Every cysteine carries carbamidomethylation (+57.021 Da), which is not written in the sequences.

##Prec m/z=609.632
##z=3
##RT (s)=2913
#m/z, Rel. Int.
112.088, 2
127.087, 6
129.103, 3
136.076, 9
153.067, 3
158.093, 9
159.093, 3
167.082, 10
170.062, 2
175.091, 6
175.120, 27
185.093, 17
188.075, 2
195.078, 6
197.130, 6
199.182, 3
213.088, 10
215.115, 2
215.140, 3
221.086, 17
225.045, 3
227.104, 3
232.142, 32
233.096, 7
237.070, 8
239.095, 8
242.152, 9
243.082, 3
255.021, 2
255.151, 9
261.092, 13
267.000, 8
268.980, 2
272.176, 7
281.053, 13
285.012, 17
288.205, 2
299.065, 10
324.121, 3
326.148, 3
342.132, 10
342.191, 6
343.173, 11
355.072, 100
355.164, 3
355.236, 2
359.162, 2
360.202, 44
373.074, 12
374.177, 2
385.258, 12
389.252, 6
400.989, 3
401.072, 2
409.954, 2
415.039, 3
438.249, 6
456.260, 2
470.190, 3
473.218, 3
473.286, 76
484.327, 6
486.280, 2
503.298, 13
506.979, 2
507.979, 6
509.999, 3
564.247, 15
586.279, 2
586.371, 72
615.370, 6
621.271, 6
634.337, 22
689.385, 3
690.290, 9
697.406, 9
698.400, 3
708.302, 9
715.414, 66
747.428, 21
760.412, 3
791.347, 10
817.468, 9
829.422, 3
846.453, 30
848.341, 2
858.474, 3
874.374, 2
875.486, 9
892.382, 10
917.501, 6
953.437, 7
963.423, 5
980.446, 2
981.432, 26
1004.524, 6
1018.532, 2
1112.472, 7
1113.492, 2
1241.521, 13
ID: Q[Deamidated]RYDGSTTAMEILQGR
Confidence: 99%
Other candidates: none found
Modified residues: deamidation on Q1
Formula: C75H123N23O28S
Monoisotopic mass: 1825.8629 Da
Intensity explained: 53%
Backbone bonds with an ion: 12 of 15
Species: Homo sapiens
Order not shown by the fragments: Q1-D4
Peak identities: 112.088 is immonium R-NH3, 136.076 is immonium Y, 158.093 is y1-NH3+, 175.120 is y1+, 215.115 is y2-NH3+, 232.142 is y2+, 233.096 is internal ME-CO, 242.152 is internal LQ, 243.082 is internal ME-H2O, 261.092 is internal ME, 342.191 is y3-H2O+, 343.173 is y3-NH3+, 355.236 is internal ILQ, 360.202 is y3+, 374.177 is internal MEI, 456.260 is y4-NH3+, 473.286 is y4+, 564.247 is b4+, 586.371 is y5+, 621.271 is b5+, 690.290 is b6-H2O+, 697.406 is y6-H2O+, 708.302 is b6+, 715.414 is y6+, 791.347 is b7-H2O+, 829.422 is y7-NH3+, 846.453 is y7+, 892.382 is b8-H2O+, 917.501 is y8+, 953.437 is a9+, 963.423 is b9-H2O+, 981.432 is b9+, 1018.532 is y9+, 1112.472 is b10+, 1241.521 is b11+

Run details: The sample under study is from Homo sapiens. Digest: trypsin. Fragmentation | HCD.